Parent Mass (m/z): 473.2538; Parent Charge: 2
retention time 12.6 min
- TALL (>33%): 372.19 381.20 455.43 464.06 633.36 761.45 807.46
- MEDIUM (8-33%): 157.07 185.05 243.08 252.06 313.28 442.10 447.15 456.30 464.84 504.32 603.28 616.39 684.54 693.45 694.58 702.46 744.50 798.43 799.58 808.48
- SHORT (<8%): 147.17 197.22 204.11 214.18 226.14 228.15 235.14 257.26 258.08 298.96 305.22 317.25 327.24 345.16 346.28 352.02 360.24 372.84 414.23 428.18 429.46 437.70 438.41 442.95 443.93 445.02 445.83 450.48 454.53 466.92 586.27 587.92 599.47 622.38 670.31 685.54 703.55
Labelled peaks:
| m/z | ion |
|---|---|
| 147.17 | y1 |
| 360.24 | y3 |
| 447.15 | y4 |
| 504.32 | y5 |
| 633.36 | y6 |
| 761.45 | y7 |
| 381.20 | y7(2+) |
| 185.05 | b2 |
| 313.28 | b3 |
| 442.10 | b4 |
| 586.27 | b6 |
| 228.15 | y2-18 |
| 616.39 | y6-17 |
| 157.07 | a2 |
| 464.06 | p-18(2+) |
| 442.95 | b4+i |
Best candidate: AIQEGSNVK (prob. 99%)
Calculated mass: 944.4927 Da | Share of listed intensity explained: 47% | Backbone bonds with an ion: 6 of 8 | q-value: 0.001 | Protein: 6-phospho-beta-glucosidase GmuD (gmuD, O05508) | Residues: 405-413 | Taxon: Bacillus subtilis | Stretches of unproven order: A1-I2, N7-V8

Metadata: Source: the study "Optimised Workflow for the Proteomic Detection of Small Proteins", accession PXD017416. The sample analysed here came from Bacillus subtilis subsp. subtilis str. 168. Conditions of this sample: strain: 168 trp+; material: cells; extract: trypsin digest; method: LTQ Orbitrap Elite, CID. Protease used: trypsin. Peptides were fragmented with CID. Expect fragment mass errors of up to 0.5 m/z.